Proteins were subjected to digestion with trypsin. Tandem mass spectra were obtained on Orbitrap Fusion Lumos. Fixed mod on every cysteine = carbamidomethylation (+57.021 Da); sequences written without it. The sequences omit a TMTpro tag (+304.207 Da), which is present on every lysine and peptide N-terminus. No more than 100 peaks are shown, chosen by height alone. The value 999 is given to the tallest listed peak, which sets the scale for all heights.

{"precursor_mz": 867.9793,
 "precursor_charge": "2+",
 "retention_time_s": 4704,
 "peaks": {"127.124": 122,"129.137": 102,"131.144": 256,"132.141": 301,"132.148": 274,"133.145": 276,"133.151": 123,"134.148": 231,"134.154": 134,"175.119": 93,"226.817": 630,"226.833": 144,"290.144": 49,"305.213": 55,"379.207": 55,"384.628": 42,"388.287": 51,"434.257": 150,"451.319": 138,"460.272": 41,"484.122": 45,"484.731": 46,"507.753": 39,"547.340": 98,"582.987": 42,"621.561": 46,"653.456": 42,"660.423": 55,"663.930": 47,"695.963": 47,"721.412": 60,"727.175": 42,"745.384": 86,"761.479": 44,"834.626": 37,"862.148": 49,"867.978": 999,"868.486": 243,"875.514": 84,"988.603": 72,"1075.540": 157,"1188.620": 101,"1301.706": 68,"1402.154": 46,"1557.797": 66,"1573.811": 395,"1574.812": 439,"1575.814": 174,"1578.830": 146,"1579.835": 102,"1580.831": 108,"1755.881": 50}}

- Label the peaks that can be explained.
  175.119 = y1 +R | 290.144 = y2 +D | 1075.540 = y9 | 1188.620 = y10 +L | 1301.706 = y11 +I | 434.257 = b1 +Q(+0.98) | 547.340 = b2 +I | 660.423 = b3 +L | 761.479 = b4 +T | 875.514 = b5 +N | 988.603 = b6 +I | 867.978 = precursor++ | 305.213 = intact tag | 127.124 = tag reporter | 129.137 = tag reporter | 131.144 = tag reporter | 132.141 = tag reporter | 132.148 = tag reporter | 133.145 = tag reporter | 133.151 = tag reporter | 134.148 = tag reporter | 134.154 = tag reporter | 868.486 = precursor++ iso1

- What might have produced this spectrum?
  Q(+0.98)ILTNIIQSEDR, 0.99